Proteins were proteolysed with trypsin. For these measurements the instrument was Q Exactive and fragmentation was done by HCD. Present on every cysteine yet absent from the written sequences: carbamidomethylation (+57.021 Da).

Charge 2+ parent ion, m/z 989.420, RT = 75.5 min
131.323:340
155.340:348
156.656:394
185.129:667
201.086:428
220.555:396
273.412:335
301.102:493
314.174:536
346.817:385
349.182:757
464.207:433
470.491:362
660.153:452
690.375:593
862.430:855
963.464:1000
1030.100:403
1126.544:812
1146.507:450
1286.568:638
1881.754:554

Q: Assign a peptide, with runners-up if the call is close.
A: IAEACM(ox)CYTGDILDSSR, probability 99%

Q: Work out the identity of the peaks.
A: 349.182: y_3, 464.207: y_4, 690.375: y_6, 862.430: y_8, 963.464: y_9, 1126.544: y_10, 1286.568: y_11, 185.129: b_2, 314.174: b_3, 201.086: int. AE